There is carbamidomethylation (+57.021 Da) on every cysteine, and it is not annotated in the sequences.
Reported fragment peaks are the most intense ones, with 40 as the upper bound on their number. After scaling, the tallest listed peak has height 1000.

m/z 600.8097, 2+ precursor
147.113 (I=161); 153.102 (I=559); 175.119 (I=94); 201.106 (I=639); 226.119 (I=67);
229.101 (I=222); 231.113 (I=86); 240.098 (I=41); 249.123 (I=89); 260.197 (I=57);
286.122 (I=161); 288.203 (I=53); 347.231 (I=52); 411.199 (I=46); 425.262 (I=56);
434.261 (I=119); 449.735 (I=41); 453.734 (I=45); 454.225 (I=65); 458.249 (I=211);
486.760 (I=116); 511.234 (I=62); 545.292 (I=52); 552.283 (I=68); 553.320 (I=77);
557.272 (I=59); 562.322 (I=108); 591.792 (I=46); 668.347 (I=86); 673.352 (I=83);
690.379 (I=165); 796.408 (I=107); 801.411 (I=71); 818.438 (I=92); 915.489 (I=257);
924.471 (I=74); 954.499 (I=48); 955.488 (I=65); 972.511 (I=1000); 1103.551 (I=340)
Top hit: PMGPQQQSSLK [firm]
PTMs: none; Precursor mass error: +6.6 ppm; Bonds covered: 10 of 10; Species: Arabidopsis thaliana; Measured neutral mass: 1199.605 Da; Cleavage: one end was not made by the enzyme; Stretches of unproven order: none
Peaks accounted for:
147.113,y1
201.106,a2
226.119,internal-PQ
229.101,b2
260.197,y2
286.122,b3
347.231,y3
411.199,internal-GPQQ
434.261,y4
449.735,y8-NH3++
458.249,y8++
486.760,y9++
511.234,b5
545.292,y5-NH3
552.283,y10++
562.322,y5
673.352,y6-NH3
690.379,y6
801.411,y7-NH3
818.438,y7
915.489,y8
954.499,y9-H2O
955.488,y9-NH3
972.511,y9
1103.551,y10

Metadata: The sample comes from Arabidopsis thaliana. Recorded for this sample: strain: Columbia-0; material: germinating seeds; genotype: wild type; extract: total protein, chloroform/methanol precipitation, tryptic digest. Cleaved with trypsin. The instrument was Q Exactive HF, and the fragmentation method was HCD.